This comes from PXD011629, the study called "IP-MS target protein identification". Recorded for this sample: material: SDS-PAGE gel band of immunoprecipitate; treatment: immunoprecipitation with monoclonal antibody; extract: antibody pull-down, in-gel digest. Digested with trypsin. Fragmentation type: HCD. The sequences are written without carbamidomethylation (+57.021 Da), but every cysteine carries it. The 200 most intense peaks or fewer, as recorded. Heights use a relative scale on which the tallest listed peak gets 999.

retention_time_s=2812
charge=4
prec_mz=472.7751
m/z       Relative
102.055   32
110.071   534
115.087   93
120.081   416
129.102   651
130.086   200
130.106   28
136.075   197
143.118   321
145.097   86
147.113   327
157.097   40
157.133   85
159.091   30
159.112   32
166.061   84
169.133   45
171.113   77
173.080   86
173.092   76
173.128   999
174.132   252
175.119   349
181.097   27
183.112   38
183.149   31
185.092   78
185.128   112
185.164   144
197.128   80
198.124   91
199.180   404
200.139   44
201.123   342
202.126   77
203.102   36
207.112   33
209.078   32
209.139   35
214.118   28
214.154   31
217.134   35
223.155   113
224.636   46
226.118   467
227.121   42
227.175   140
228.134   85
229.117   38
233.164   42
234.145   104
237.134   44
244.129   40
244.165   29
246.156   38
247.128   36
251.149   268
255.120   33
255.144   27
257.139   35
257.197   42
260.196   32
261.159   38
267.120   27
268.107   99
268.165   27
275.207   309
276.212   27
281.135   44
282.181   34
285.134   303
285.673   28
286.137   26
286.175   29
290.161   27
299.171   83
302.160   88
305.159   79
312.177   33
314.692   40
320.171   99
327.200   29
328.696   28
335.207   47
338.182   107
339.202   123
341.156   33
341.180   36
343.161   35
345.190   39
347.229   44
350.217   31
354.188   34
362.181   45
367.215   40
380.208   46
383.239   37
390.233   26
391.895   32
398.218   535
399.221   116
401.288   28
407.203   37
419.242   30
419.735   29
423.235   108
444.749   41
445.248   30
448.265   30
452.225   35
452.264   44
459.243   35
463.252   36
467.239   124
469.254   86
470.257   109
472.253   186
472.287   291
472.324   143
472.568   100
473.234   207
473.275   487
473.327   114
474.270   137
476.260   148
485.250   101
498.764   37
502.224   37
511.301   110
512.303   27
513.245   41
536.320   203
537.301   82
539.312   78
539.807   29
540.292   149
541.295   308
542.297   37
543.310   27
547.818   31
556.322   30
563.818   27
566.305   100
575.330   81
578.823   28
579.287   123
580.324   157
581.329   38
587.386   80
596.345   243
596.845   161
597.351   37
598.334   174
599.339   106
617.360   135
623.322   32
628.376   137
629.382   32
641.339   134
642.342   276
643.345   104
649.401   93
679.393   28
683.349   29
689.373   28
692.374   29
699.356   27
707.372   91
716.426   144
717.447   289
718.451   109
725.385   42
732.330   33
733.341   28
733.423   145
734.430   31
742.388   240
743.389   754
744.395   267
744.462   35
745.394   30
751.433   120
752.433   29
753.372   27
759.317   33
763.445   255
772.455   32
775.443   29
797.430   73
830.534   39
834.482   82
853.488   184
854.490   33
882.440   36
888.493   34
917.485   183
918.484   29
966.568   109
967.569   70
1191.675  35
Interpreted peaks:
147.113 → y1 +K
275.207 → y2 +K
390.233 → y3 +D
617.360 → y5 +NL
716.426 → y6 +V
853.488 → y7 +H
966.568 → y8 +I
547.818 → y9++ +Q
1191.675 → y10 +P
596.345 → y10++
543.310 → y14+++
261.159 → b2 +IF
398.218 → b3 +H
511.301 → b4 +L
598.334 → b5 +S
129.102 → y1-H2O
130.086 → y1-NH3
257.197 → y2-H2O
380.208 → b3-H2O
580.324 → b5-H2O
679.393 → b6-H2O
233.164 → a2
320.171 → HLS-H2O internal
327.200 → VNL internal
338.182 → HLS internal
339.202 → PQI internal
343.161 → NLD internal
350.217 → IHV internal
476.260 → PQIH internal
485.250 → FHLS internal
575.330 → PQIHV internal
689.373 → PQIHVN internal
110.071 → immonium H
120.081 → immonium F
130.106 → y1-H2O 13C
276.212 → y2 13C
399.221 → b3 13C
512.303 → b4 13C
581.329 → b5-H2O 13C
596.845 → y10++ 13C
597.351 → y10++ 13C2
599.339 → b5 13C
854.490 → y7 13C
967.569 → y8 13C
Top candidate: IFHLSVPQIHVNLDKK
Match probability: 0.99
PTMs: none
Mass error: -0.9 ppm
Explained intensity: 28%
Cleavages seen: 13 of 15
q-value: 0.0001
Source protein: A-kinase anchor protein 11 (AKAP11, Q9UKA4)
Position in protein: 1632-1647
Taxon: Homo sapiens
Likely co-fragmented peptide: SLTTAFFR, charge 2, m/z 471.76; its peaks: y1 175.119, b2 201.123, y3 469.254, y4 540.292, y5 641.339, y6 742.388